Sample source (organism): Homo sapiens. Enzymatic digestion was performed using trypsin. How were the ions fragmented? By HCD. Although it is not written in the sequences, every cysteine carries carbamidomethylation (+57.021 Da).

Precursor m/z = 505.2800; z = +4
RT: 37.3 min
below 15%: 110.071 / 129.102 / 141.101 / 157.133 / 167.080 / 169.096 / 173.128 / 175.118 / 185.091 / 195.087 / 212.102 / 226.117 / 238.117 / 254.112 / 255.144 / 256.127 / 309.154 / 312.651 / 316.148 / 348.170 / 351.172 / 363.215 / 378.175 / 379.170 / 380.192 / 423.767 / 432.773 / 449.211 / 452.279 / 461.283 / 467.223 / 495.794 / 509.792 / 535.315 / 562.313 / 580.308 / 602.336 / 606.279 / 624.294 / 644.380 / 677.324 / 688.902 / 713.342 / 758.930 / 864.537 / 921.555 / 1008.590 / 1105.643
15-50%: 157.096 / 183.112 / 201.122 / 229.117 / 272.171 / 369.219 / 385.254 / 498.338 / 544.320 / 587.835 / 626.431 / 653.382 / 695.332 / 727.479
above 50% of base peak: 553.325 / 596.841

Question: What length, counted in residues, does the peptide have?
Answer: Peptide length = 20 residues.

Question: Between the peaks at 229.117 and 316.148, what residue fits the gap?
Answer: The observed gap, 87.031, agrees with the residue mass of serine (S), 87.032.

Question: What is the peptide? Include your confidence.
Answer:
- LDSPAGTALSPSGHTKLLPR	almost certain, 99%

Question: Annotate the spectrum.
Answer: y1 = 175.118, y2 = 272.171, y3 = 385.254, y4 = 498.338, y5 = 626.431, y6 = 727.479, y7 = 864.537, y7++ = 432.773, y8 = 921.555, y8++ = 461.283, y9 = 1008.590, y10 = 1105.643, y10++ = 553.325, y10+++ = 369.219, y11++ = 596.841, y12++ = 653.382, y13++ = 688.902, b2 = 229.117, b3 = 316.148, b8 = 713.342, y2-NH3 = 255.144, y7-H2O++ = 423.767, y8-H2O++ = 452.279, y9-H2O++ = 495.794, y10-H2O++ = 544.320, y11-H2O++ = 587.835, y12-H2O++ = 644.380, y15-H2O++ = 758.930, b7-H2O = 624.294, b8-H2O = 695.332, a2 = 201.122, internal-PA-CO = 141.101, internal-SP-CO = 157.096, internal-SP-H2O = 167.080, internal-PA = 169.096, internal-SP = 185.091, internal-GH = 195.087, internal-PAG = 226.117, internal-SPA-H2O = 238.117, internal-SPA = 256.127, internal-PSGH = 379.170, H immonium = 110.071

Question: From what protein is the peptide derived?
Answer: Pyrroline-5-carboxylate reductase 1, mitochondrial (PYCR1, P32322), residues 292 to 311.

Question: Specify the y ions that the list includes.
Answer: y1, y2, y3, y4, y5, y6, y7, y8, y9, y10, y11, y12 and y13.

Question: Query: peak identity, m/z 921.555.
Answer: m/z 921.555 is identified as y8, representing the last 8 residues (GHTKLLPR), charge 1+.

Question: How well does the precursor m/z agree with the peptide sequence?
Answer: That is an error of -2.3 ppm, since the calculated m/z is 505.2812.